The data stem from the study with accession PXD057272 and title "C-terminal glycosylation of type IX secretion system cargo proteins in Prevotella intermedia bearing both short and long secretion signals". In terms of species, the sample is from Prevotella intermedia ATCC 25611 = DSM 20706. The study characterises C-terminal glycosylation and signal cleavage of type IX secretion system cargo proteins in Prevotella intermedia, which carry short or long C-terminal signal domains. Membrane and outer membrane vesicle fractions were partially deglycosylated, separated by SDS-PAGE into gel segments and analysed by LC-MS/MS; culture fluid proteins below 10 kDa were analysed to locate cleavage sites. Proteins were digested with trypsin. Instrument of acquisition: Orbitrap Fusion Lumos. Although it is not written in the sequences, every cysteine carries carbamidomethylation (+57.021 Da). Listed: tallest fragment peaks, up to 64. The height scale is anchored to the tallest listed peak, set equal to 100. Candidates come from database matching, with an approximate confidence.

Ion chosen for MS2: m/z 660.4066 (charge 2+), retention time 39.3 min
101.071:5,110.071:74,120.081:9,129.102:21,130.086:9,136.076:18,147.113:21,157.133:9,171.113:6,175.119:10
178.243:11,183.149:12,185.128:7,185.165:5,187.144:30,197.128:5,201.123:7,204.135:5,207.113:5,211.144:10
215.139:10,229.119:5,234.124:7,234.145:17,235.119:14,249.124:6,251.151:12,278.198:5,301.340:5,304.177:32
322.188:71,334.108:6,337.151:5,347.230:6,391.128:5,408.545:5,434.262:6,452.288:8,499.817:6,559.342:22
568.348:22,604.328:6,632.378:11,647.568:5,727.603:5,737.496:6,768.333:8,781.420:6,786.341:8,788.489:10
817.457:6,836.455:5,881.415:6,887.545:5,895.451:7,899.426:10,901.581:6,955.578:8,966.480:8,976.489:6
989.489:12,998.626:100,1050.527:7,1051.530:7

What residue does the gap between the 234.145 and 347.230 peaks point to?
Between the peaks lies a gap of 113.085, matching leucine or isoleucine (L/I), for which the residue mass is 113.084.

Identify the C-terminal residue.
K, that is, lysine.

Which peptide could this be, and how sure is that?
AIHPLLQLSLSK
Estimated probability: 0.99
Alternative assignments: -

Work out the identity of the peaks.
y9: 998.626
imm(H): 110.071
b3: 322.188
b3-H2O: 304.177
y10-H2O(2+): 559.342
y10(2+): 568.348
y1: 147.113
y1-H2O: 129.102
y2: 234.145
internal-HP: 235.119
internal-IH: 251.151
internal-PL-CO: 183.149
y7: 788.489
internal-PL: 211.144
a2: 157.133
y1-NH3: 130.086
internal-PLLQ: 452.288
b9-H2O: 955.578
internal-LS: 201.123
b2: 185.128
y9(2+): 499.817
y8: 901.581
y4: 434.262
y3: 347.230
imm(Q): 101.071
Likely interfering peptide: DM(ox)AGIGQPAFLGK/2 at m/z 660.83, with y2 204.135, b3 334.108, b4 391.128, y6 632.378, y8 817.457